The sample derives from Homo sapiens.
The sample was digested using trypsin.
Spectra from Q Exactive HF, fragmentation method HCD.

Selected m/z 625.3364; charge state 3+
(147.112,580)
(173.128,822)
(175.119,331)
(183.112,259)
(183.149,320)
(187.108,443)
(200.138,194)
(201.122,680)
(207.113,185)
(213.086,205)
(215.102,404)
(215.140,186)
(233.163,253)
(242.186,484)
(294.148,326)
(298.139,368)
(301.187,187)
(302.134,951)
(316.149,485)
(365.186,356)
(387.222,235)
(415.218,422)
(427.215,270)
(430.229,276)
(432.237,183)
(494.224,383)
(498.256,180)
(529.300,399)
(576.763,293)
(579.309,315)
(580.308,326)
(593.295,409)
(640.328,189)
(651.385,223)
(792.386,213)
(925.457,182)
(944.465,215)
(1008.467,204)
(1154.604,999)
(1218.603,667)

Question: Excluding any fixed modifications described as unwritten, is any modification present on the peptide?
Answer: Yes. Modification list: oxidation on M16.

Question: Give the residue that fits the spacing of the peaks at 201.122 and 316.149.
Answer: The match is aspartate (D): gap 115.027, residue mass 115.027.

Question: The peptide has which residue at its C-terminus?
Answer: It is lysine (K).

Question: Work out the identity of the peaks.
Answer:
y1 147.112
y2 294.148
y3 365.186
y4 494.224
y5 593.295
y7 792.386
y9 1008.467
y11 1218.603
b2 201.122
b3 316.149
b4 415.218
y3-CH4SO 301.187
y4-CH4SO 430.229
y5-CH4SO 529.300
y9-CH4SO 944.465
y11-CH4SO 1154.604
b2-H2O 183.112
b3-H2O 298.139
a2 173.128
a4 387.222
DV-CO internal 187.108
DV internal 215.102
LT internal 215.140
LK internal 242.186
SDV internal 302.134
PLTD internal 427.215
PLTDA internal 498.256

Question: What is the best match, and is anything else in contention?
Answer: LSDVLKPLTDAQVEAM[Oxidation]K, 99%

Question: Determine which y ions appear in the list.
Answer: y1, y2, y3, y4, y5, y7, y9 and y11.